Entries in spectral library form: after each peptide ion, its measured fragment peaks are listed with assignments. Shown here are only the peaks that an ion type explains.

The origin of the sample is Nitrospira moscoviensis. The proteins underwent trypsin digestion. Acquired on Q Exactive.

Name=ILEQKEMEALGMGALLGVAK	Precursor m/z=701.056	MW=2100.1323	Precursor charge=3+
peak|m/z|相対強度|帰属
1|199.18|999|a2
2|728.47|855|y8
3|916.53|674|y10
4|374.24|637|y4
5|227.18|510|b2
6|218.15|388|y2
7|487.32|373|y5
8|600.41|304|y6
9|1072.54|260|b9
10|147.11|250|y1
11|859.51|210|y9
12|242.15|195|internal ALG
13|157.13|190|internal AL-CO
14|243.13|169|internal LE
15|215.14|147|internal LE-CO
16|671.46|143|y7
17|317.22|136|y3
18|240.10|133|internal EQ-H2O
19|201.12|131|y2-NH3
20|185.13|131|internal AL
21|1001.50|123|b8
22|171.11|117|internal LG
23|189.07|108|internal GM
24|356.22|101|b3
25|201.09|97|internal EA
26|317.13|97|internal GMGA
27|371.19|95|internal LEQ
28|258.11|95|internal EQ
29|355.24|93|internal GALL
30|1029.61|89|y11
31|173.09|83|internal EA-CO
32|341.22|78|internal LGVA
33|161.07|77|internal GM-CO
34|261.09|77|internal EM
35|200.14|72|y2-H2O
36|157.10|70|internal GV
37|228.13|69|internal GVA
38|386.20|68|internal EQK
39|741.41|67|b6
40|368.19|65|internal EQK-H2O
41|1242.65|64|b11
42|246.09|61|internal GMG
43|257.16|59|internal QK
44|332.13|57|internal MEA
45|260.11|56|internal MGA
46|357.22|56|y4-NH3
Confidence in the match: confident, 99%